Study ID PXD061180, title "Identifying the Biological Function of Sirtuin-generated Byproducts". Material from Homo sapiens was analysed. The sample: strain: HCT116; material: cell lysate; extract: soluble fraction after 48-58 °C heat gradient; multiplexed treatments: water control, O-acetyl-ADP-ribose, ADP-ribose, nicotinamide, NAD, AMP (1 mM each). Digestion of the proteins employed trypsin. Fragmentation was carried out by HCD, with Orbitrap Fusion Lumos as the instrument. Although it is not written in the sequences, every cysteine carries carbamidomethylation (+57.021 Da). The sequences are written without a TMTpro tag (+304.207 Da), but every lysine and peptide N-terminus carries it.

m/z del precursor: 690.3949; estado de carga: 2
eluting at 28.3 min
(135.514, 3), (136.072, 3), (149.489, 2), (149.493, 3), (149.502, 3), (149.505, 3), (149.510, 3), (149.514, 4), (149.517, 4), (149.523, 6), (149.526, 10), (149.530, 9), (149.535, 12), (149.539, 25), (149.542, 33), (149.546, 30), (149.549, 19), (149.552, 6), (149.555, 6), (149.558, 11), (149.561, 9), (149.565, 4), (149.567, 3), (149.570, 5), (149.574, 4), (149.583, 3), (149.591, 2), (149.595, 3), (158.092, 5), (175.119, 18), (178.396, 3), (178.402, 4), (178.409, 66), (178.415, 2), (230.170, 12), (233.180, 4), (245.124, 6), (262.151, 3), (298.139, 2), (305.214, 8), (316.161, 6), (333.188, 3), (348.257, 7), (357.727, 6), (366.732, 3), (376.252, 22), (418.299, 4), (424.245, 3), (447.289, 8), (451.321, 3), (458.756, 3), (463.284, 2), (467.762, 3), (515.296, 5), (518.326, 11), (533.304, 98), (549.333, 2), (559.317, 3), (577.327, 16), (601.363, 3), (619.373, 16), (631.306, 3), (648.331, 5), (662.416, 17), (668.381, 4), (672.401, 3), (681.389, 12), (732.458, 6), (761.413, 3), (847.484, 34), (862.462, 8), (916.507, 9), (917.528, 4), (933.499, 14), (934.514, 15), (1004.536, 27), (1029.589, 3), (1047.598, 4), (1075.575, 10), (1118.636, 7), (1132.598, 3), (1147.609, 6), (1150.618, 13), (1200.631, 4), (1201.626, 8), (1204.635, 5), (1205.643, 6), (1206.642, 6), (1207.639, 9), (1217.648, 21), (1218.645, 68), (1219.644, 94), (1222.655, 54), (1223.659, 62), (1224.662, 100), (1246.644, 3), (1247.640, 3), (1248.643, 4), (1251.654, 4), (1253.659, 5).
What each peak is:
| m/z | ion |
|---|---|
| 158.092 | y(1)-NH3 |
| 175.119 | y(1) |
| 245.124 | y(2)-NH3 |
| 262.151 | y(2) |
| 305.214 | cleaved tag |
| 316.161 | y(3)-NH3 |
| 333.188 | y(3) |
| 348.257 | a(1) |
| 376.252 | b(1) |
| 447.289 | b(2) |
| 515.296 | y(5)-H2O |
| 518.326 | b(3) |
| 533.304 | y(5) |
| 601.363 | b(4)-H2O |
| 619.373 | b(4) |
| 631.306 | y(6)-NH3 |
| 648.331 | y(6) |
| 681.389 | precursor-H2O 2+ |
| 732.458 | b(5) |
| 761.413 | y(7) |
| 847.484 | b(6) |
| 862.462 | y(8) |
| 916.507 | b(7)-H2O |
| 933.499 | y(9) |
| 934.514 | b(7) |
| 1004.536 | y(10) |
| 1029.589 | b(8)-H2O |
| 1047.598 | b(8) |
| 1118.636 | b(9) |
Possible sequences:
#1 AAATIDSLASR - 0.99
PTMs: only the fixed ones; Formula: C52[13C]7H103N15[15N]2O20; Share of listed intensity explained: 29%; Protein match: Mediator of RNA polymerase II transcription subunit 17 (MED17, Q9NVC6); Position in protein: 444-454; Order not shown by the fragments: none